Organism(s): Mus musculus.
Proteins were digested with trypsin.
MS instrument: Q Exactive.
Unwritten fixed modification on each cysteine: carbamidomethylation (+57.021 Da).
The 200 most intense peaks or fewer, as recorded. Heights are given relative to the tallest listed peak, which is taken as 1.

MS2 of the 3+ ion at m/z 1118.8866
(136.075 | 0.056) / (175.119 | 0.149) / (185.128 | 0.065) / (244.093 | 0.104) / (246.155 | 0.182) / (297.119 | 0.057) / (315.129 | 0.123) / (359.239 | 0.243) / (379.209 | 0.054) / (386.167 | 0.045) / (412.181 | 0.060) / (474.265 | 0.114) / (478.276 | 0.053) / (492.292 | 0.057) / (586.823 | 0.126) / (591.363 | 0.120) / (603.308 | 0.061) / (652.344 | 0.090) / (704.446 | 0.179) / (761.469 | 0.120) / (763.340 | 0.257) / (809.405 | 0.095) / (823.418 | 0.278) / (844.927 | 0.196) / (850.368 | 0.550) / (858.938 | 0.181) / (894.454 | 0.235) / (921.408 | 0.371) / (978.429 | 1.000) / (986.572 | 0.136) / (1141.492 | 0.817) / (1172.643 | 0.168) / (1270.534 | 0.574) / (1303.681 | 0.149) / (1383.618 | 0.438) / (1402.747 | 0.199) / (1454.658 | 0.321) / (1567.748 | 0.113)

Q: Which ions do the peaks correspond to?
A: 175.119 [y1 +R], 246.155 [y2 +A], 359.239 [y3 +I], 474.265 [y4 +D], 603.308 [y5 +E], 763.340 [y6 +C], 850.368 [y7 +S], 921.408 [y8 +A], 978.429 [y9 +G], 1141.492 [y10 +Y], 1270.534 [y11 +E], 1383.618 [y12 +L], 1454.658 [y13 +A], 1567.748 [y14 +L], 478.276 [b5], 591.363 [b6 +I], 704.446 [b7 +L], 761.469 [b8 +G], 986.572 [b11 +PGA], 1172.643 [b13 +GE], 586.823 [b13++], 1303.681 [b14 +M], 652.344 [b14++], 1402.747 [b15 +V], 823.418 [b17++ +NE], 858.938 [b18++ +A], 894.454 [b19++ +A], 185.128 [internal-AL], 244.093 [internal-NE], 297.119 [internal-NEA-H2O], 315.129 [internal-NEA], 379.209 [internal-LGAH], 386.167 [internal-NEAA], 412.181 [internal-PGAGE], 136.075 [imm. Y]

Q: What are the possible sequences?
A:
1. VLGAHILGPGAGEMVNEAALALEYGASCEDIAR 0.99

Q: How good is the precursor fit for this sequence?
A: By calculation the m/z is 1118.8867, which means an error of -0.1 ppm.

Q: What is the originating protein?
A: Dihydrolipoyl dehydrogenase, mitochondrial (Dld, O08749), residues 450 to 482.

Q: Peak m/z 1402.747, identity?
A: m/z 1402.747 is labelled b15, which refers to the first 15 residues (VLGAHILGPGAGEMV), charge 1+.

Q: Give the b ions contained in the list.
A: b5, b6, b7, b8, b11, b13, b14, b15, b17, b18 and b19.